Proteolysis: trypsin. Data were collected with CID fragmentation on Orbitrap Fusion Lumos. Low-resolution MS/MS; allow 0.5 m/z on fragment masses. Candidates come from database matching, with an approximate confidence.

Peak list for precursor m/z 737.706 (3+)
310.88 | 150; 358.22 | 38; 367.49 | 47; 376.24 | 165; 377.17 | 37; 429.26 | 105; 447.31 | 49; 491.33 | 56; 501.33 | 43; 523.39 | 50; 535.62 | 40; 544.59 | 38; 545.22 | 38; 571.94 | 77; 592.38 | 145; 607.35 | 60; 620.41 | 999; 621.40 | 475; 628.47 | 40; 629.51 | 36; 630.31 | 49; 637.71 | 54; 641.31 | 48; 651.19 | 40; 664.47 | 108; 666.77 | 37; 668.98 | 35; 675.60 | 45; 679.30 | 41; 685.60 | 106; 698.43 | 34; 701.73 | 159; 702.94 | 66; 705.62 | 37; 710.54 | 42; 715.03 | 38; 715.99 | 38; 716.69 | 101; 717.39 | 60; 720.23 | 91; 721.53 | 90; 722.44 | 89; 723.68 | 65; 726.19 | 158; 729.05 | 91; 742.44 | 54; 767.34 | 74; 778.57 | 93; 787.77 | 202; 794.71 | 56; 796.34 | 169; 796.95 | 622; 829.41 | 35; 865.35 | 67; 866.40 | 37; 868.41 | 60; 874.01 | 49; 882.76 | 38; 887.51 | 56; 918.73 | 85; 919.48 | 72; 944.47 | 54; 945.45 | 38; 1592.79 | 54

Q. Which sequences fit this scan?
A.
#1 (+229.16)-QAPDTSDGSC(+57.02)TELPFK(+229.16), 99%

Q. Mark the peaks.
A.
ion	m/z
y3²⁺	310.88
y1	376.24
y1 iso1	377.17
b2	429.26
b8²⁺	501.33
y2	523.39
y3	620.41
y3 iso1	621.40
b4	641.31
b5	742.44
b13-H2O²⁺ or b13-NH3²⁺	787.77
b13²⁺	796.34
b6	829.41
b15²⁺ or y15-H2O²⁺	918.73
b7	944.47
b7 iso1	945.45

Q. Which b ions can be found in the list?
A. b2, b4, b5, b6, b7, b8 and b13.

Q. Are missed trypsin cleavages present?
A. None.